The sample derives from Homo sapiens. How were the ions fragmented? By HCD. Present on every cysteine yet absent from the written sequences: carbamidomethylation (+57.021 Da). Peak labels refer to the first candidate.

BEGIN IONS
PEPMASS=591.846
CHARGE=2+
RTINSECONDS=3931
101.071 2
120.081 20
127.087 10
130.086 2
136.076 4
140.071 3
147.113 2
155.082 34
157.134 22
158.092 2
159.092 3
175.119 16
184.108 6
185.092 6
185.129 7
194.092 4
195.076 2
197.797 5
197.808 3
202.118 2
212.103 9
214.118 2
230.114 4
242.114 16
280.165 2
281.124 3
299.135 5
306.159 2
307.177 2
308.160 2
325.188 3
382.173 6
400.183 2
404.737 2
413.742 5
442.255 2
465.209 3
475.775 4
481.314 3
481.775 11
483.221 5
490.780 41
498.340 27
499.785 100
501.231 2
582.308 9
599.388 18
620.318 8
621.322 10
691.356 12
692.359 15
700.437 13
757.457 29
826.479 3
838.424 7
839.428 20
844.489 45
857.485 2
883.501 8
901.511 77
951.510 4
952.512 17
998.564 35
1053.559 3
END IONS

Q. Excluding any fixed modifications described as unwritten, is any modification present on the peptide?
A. No, none.

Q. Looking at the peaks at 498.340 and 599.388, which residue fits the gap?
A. The observed gap, 101.048, agrees with the residue mass of threonine (T), 101.048.

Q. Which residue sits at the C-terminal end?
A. Arginine [R].

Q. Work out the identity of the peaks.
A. 175.119 [y1 +R] | 498.340 [y4 +PLL] | 599.388 [y5 +T] | 700.437 [y6 +T] | 757.457 [y7 +G] | 844.489 [y8 +S] | 901.511 [y9 +G] | 998.564 [y10 +P] | 499.785 [y10++] | 185.129 [b2 +AL] | 158.092 [y1-NH3] | 481.314 [y4-NH3] | 826.479 [y8-H2O] | 413.742 [y8-H2O++] | 883.501 [y9-H2O] | 442.255 [y9-H2O++] | 490.780 [y10-H2O++] | 157.134 [a2] | 127.087 [PG-CO internal] | 155.082 [PG internal] | 242.114 [PGS internal] | 299.135 [PGSG internal] | 400.183 [PGSGT internal] | 501.231 [PGSGTT internal]

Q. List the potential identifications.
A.
* ALPGSGTTPLLR (confidence 99%)

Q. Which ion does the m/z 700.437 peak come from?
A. The peak at m/z 700.437 is the ion y6, which here means the last 6 residues (TTPLLR), charge 1+.